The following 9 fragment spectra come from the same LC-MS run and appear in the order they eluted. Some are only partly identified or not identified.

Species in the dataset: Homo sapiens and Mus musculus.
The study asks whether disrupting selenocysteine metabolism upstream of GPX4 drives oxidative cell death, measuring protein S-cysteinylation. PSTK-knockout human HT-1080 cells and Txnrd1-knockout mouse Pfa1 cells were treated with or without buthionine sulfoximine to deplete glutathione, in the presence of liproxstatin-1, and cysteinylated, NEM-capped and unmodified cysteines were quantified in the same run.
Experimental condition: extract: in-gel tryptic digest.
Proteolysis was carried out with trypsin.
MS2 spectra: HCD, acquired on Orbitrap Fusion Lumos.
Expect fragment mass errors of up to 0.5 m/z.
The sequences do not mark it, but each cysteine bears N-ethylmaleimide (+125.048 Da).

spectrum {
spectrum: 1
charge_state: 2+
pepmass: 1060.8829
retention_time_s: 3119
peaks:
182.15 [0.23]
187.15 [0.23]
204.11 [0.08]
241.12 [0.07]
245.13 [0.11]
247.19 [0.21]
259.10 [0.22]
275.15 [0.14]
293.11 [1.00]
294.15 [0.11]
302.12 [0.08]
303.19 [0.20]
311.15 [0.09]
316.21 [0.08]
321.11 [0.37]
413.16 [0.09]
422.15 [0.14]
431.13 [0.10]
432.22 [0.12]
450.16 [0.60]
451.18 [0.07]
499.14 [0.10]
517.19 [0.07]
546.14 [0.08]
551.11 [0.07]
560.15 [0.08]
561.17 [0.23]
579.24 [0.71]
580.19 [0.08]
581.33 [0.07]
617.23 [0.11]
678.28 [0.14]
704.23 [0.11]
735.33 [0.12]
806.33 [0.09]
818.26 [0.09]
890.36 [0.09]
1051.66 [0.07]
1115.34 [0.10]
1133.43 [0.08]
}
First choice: (+42.01)-DYEEVGADSADGEDEGEEY
Est. probability: 40%
Could also be: none of these (60%)
Fragment annotation:
mz,ion
182.15,y_1+
293.11,a_2+
303.19,b_2-H2O+
311.15,y_2+
321.11,b_2+
422.15,a_3+ or y_3-H2O+
432.22,b_3-H2O+
450.16,b_3+
451.18,b_3+ iso1
551.11,a_4+
561.17,b_4-H2O+
579.24,b_4+
580.19,b_4+ iso1
678.28,b_5+
735.33,b_6+
806.33,b_7+

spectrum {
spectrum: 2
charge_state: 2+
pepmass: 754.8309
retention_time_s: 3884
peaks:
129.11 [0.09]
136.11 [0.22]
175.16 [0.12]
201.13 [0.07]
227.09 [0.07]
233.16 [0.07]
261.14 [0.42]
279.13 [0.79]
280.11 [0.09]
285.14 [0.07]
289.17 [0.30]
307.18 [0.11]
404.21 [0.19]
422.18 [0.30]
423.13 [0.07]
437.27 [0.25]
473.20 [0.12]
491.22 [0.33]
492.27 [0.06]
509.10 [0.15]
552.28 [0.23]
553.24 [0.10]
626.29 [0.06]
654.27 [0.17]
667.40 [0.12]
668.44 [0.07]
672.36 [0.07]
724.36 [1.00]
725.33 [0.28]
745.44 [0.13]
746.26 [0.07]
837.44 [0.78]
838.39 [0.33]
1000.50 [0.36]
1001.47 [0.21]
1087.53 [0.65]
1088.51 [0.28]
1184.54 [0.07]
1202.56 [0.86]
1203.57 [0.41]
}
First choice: (+42.01)-TYDSYLGDDYVR
Est. probability: 70%
Could also be: none of these (30%)
Fragment annotation:
mz,ion
136.11,imm(Y)
175.16,y_1+
279.13,a_2+
289.17,b_2-H2O+
307.18,b_2+
404.21,b_3-H2O+
422.18,b_3+
423.13,b_3+ iso1
437.27,y_3+
491.22,b_4-H2O+
492.27,b_4-H2O+ iso1
509.10,b_4+
552.28,y_4+
553.24,y_4+ iso1
654.27,b_5-H2O+
667.40,y_5+
672.36,b_5+
724.36,y_6+
725.33,y_6+ iso1
837.44,y_7+
838.39,y_7+ iso1
1000.50,y_8+
1001.47,y_8+ iso1
1087.53,y_9+
1088.51,y_9+ iso1
1184.54,y_10-H2O+
1202.56,y_10+
1203.57,y_10+ iso1

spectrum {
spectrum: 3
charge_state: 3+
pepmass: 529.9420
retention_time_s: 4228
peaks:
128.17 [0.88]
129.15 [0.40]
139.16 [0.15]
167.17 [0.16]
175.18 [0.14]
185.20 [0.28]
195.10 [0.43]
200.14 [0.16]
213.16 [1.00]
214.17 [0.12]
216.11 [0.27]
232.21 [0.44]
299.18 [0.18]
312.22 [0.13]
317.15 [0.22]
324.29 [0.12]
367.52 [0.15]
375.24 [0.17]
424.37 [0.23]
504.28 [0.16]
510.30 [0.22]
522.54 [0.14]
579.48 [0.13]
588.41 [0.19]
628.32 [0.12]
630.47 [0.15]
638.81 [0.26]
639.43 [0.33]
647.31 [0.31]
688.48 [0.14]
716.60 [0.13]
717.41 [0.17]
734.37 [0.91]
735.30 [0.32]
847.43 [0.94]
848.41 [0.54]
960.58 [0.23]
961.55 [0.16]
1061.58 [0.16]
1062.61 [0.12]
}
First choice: (+42.01)-LGVTNTIISHYDGR
Est. probability: 85%
Could also be: none of these (15%)
Fragment annotation:
mz,ion
128.17,a_1+
175.18,y_1+
185.20,a_2+
195.10,b_2-H2O+
213.16,b_2+
232.21,y_2+
312.22,b_3+
324.29,y_5++
424.37,y_7++
510.30,y_4+
522.54,y_9-H2O++
579.48,y_10-H2O++
588.41,y_10++
628.32,b_6+
638.81,y_11++
647.31,y_5+
688.48,y_12++
734.37,y_6+
735.30,y_6+ iso1
847.43,y_7+
848.41,y_7+ iso1
960.58,y_8+
961.55,y_8+ iso1
1061.58,y_9+
1062.61,y_9+ iso1

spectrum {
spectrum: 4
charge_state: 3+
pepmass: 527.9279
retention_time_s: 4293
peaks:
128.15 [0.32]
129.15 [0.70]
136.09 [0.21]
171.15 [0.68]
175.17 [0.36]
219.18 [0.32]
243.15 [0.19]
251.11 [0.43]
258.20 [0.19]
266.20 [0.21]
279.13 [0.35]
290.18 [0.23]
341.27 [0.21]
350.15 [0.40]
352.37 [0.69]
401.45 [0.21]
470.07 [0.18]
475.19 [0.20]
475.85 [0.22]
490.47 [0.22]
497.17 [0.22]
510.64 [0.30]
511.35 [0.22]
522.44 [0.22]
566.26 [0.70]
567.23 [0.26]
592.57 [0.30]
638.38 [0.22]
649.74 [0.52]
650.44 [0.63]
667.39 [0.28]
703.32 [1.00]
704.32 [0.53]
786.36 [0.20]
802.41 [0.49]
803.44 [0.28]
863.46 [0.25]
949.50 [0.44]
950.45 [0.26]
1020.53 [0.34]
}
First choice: (+42.01)-LKDYAFVHFEDR
Est. probability: 55%
Could also be: LK(+42.01)DYAFVHFEDR (35%)
Too few site-determining ions to place the modification firmly.
Fragment annotation (top candidate):
mz,ion
128.15,a_1+
136.09,imm(Y)
175.17,y_1+
266.20,b_2-H2O+
290.18,y_2+
352.37,y_5++
470.07,b_11+++
475.19,y_7++
510.64,y_8++
566.26,y_4+
567.23,y_4+ iso1
592.57,y_9++
649.74,y_10++
703.32,y_5+
802.41,y_6+
803.44,y_6+ iso1
949.50,y_7+
950.45,y_7+ iso1
1020.53,y_8+

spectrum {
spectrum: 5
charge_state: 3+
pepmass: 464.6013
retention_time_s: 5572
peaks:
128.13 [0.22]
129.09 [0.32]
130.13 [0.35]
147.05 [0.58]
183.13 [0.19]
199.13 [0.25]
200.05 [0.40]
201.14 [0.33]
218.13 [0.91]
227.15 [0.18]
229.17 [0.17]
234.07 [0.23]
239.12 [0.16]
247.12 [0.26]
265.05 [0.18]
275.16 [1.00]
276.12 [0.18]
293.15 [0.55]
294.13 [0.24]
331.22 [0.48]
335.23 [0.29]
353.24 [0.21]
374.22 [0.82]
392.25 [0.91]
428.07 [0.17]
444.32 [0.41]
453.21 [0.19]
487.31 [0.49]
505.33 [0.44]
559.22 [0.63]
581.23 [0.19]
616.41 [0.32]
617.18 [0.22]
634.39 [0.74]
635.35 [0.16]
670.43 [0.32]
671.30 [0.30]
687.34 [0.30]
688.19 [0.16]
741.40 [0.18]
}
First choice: (+42.01)-IHVLEAQDLIAK
Est. probability: 85%
Could also be: none of these (15%)
Fragment annotation:
mz,ion
128.13,a_1+
129.09,y_1-H2O+
147.05,y_1+
218.13,y_2+
275.16,b_2-H2O+
293.15,b_2+
331.22,y_3+
335.23,y_6-H2O++
353.24,b_6++
374.22,b_3-H2O+
392.25,b_3+
444.32,y_4+
487.31,b_4-H2O+
505.33,b_4+
559.22,y_5+
634.39,b_5+
635.35,b_5+ iso1
687.34,y_6+ or b_6-H2O+
741.40,y_7-NH3+

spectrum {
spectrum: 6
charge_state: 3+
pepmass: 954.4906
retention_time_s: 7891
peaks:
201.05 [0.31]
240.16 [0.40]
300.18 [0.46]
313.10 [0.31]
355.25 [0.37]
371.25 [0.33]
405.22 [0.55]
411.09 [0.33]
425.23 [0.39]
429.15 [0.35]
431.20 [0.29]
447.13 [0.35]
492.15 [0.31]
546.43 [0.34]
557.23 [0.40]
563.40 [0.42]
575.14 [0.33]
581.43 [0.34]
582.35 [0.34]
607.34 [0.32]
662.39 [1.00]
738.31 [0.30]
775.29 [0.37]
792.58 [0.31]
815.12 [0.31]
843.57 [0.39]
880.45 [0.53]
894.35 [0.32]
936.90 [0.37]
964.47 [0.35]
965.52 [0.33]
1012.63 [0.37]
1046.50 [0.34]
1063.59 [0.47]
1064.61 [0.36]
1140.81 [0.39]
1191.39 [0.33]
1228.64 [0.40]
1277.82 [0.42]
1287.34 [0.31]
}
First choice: VPGLTLPSGAFSDCLTIVEFLHSFGK selected as M+1
Est. probability: 60%
Could also be: none of these (40%)
Fragment annotation:
mz,ion
575.14,y_5+
581.43,b_6+
792.58,b_15++
964.47,y_8+
1063.59,y_9+
1064.61,y_9+ iso1
1140.81,y_20++
1277.82,y_11+

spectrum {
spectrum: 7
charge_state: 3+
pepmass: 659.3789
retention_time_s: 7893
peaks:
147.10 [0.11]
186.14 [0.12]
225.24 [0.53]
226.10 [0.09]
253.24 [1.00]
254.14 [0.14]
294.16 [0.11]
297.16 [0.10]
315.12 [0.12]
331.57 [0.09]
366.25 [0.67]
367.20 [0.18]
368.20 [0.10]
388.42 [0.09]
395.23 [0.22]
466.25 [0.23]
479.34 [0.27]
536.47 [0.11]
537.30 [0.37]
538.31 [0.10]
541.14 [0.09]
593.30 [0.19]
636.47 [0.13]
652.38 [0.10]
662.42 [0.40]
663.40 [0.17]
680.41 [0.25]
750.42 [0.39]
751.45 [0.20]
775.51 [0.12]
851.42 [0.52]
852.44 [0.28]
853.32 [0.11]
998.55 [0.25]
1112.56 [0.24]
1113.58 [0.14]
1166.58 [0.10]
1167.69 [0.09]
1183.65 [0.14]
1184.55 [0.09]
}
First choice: (+26.02)-ILIIGGSIANFTNVAATFK
Est. probability: 85%
Could also be: none of these (15%)
Fragment annotation:
mz,ion
147.10,y_1+
225.24,a_2+
253.24,b_2+
294.16,y_2+
297.16,b_6++
366.25,b_3+
367.20,b_3+ iso1
395.23,y_3+
466.25,y_4+
479.34,b_4+
536.47,b_5+
537.30,y_5+
538.31,y_5+ iso1
593.30,b_6+
636.47,y_6+
652.38,a_7+
680.41,b_7+
750.42,y_7+
751.45,y_7+ iso1
775.51,b_8-H2O+
851.42,y_8+
852.44,y_8+ iso1
998.55,y_9+
1112.56,y_10+
1113.58,y_10+ iso1
1166.58,y_11-NH3+
1167.69,y_11-NH3+ iso1
1183.65,y_11+
1184.55,y_11+ iso1

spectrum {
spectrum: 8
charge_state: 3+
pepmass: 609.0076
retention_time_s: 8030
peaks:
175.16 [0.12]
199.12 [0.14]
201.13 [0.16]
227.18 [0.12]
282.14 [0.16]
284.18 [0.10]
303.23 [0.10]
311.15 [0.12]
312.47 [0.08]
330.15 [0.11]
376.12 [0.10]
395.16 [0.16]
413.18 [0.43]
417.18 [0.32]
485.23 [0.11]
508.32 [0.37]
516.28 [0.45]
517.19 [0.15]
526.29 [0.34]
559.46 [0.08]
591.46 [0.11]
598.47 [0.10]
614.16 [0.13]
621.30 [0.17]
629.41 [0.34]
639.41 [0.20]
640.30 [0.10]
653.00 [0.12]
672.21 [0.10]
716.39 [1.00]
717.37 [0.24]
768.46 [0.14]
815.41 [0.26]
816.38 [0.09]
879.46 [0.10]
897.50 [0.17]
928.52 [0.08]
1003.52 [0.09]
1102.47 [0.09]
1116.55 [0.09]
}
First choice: (+42.01)-EQLLLEELVSLVNQR
Est. probability: 80%
Could also be: none of these (20%)
Fragment annotation:
mz,ion
175.16,y_1+
282.14,b_2-H2O+
303.23,y_2+
395.16,b_3-H2O+
413.18,b_3+
417.18,y_3+
508.32,b_4-H2O+
516.28,y_4+
517.19,y_4+ iso1
526.29,b_4+
621.30,b_5-H2O+
629.41,y_5+
639.41,b_5+
640.30,b_5+ iso1
716.39,y_6+
717.37,y_6+ iso1
768.46,b_6+
815.41,y_7+
816.38,y_7+ iso1
879.46,b_7-H2O+
897.50,b_7+
928.52,y_8+

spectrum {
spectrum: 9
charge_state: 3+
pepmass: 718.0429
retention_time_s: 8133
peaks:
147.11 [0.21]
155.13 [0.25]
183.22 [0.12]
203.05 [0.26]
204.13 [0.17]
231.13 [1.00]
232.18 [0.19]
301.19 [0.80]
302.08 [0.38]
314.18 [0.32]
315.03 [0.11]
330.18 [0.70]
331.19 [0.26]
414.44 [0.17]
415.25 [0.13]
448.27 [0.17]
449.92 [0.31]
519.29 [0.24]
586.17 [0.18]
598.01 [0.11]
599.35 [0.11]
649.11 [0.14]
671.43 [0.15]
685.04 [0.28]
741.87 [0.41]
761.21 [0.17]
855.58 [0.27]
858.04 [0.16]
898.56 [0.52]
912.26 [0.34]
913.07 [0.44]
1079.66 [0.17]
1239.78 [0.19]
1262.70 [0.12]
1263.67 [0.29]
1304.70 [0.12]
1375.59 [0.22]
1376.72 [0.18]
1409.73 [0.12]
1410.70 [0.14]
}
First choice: (+26.02)-FGVICLEDLIHEIAFPGK
Est. probability: 90%
Fragment annotation:
mz,ion
147.11,y_1+
203.05,a_2+
204.13,y_2+
231.13,b_2+
301.19,y_3+
330.18,b_3+
448.27,y_4+
449.92,y_8++
519.29,y_5+
671.43,b_5+
685.04,y_12++
741.87,y_13++
761.21,b_12++
855.58,y_14++
898.56,y_8+
912.26,y_15++
1239.78,y_11+